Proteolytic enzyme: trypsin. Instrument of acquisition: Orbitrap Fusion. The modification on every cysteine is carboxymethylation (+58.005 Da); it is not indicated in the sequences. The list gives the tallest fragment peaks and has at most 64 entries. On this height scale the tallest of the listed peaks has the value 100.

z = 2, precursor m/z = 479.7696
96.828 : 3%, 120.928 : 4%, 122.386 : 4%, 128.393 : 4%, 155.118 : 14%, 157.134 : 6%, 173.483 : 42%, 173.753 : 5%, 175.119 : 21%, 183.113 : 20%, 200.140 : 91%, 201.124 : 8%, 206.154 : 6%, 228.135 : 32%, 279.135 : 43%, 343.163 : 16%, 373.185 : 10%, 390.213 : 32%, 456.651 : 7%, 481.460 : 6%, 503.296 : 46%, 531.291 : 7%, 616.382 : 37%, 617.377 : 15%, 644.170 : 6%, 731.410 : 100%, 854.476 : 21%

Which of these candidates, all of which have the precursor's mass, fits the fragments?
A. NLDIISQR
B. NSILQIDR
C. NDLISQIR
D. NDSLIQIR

A.

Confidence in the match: 99%
Fragment ions:
y(1)	175.12
internal IS-H2O	183.11
a(2)	200.14
internal IS	201.12
b(2)	228.14
b(3)	343.16
y(3)-NH3	373.19
y(3)	390.21
y(4)	503.30
y(5)	616.38
y(6)	731.41